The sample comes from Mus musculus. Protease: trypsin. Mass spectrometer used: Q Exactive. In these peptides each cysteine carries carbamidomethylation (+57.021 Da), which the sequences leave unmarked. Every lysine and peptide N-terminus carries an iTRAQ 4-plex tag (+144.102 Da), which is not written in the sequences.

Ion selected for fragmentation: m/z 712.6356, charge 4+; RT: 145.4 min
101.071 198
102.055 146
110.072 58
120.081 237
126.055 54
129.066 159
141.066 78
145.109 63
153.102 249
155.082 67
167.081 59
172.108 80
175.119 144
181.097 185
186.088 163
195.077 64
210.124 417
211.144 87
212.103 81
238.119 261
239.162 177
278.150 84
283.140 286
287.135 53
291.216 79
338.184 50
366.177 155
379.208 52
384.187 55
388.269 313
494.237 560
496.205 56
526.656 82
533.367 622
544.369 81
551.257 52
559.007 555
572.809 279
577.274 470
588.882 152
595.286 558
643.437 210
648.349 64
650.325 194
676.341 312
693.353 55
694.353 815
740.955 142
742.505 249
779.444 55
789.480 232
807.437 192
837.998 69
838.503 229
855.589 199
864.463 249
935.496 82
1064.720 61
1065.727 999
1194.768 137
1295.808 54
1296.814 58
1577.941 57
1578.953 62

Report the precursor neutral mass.
Using (m/z − 1.00728) × 4, the mass is 2846.513 Da.

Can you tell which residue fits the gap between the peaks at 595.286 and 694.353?
The spacing comes out at 99.067. That corresponds to valine (V), residue mass 99.068.

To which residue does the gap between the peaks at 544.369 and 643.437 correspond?
The step is 99.068; valine (V) has residue mass 99.068 and matches it.

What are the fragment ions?
291.216 y1 +K
388.269 y2 +P
544.369 y3 +R
643.437 y4 +V
742.505 y5 +V
855.589 y6 +L
1065.727 y8 +PL
533.367 y8²⁺
1194.768 y9 +E
1295.808 y10 +T
740.955 y12²⁺ +GQ
1577.941 y13 +P
789.480 y13²⁺
526.656 y13³⁺
837.998 y14²⁺ +P
559.007 y14³⁺
379.208 b2 +SF
494.237 b3 +D
595.286 b4 +T
694.353 b5 +V
807.437 b6 +I
864.463 b7 +G
935.496 b8 +A
588.882 y9-H2O²⁺
577.274 b4-H2O
676.341 b5-H2O
779.444 a6
129.066 int GA
155.082 int PG
186.088 int GQ
211.144 int PL
283.140 int PGQ
287.135 int GQT
384.187 int PGQT
101.071 Imm-Q
102.055 Imm-E
120.081 Imm-F
145.109 whole tag
1296.814 y10+i
1578.953 y13+i

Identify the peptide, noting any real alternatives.
SFDTVIGAGT(+79.97)PPGQTEPLLVVRPK
Confidence in the match: near certain